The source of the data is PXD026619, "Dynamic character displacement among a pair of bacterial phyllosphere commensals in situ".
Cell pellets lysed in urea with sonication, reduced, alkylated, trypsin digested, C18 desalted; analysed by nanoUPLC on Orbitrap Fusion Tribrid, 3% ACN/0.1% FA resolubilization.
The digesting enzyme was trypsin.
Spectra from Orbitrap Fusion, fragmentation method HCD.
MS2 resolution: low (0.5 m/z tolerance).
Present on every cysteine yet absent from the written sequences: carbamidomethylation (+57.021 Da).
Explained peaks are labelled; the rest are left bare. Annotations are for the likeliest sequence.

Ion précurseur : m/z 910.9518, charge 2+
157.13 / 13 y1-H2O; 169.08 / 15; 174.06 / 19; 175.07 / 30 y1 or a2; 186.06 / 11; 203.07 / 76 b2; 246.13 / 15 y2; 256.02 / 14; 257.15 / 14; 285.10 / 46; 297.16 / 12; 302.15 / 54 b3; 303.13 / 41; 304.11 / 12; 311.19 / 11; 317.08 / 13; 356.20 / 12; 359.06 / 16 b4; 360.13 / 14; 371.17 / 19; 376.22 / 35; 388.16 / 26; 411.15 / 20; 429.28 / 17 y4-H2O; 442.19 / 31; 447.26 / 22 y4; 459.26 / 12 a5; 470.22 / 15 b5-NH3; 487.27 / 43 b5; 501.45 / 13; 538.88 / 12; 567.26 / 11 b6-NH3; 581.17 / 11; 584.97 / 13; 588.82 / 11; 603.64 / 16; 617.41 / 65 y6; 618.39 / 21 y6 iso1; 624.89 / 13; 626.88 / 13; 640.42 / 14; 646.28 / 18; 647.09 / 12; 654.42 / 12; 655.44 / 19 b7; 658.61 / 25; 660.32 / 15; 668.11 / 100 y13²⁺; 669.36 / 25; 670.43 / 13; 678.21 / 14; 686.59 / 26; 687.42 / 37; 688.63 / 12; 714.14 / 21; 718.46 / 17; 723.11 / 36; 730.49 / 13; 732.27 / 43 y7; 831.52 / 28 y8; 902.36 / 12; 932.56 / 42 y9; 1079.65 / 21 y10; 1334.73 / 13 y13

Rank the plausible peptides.
MAVGQPASFTVDGLSNAR (prob. 99%)

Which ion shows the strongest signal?
What appears at m/z 668.11 is y13²⁺, namely the last 13 residues (PASFTVDGLSNAR), charge 2+.

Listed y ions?
y2, y4, y6, y7, y8, y9, y10 and y13.

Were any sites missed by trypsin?
Missed sites: 0.

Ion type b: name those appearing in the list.
b2, b3, b4, b5 and b7.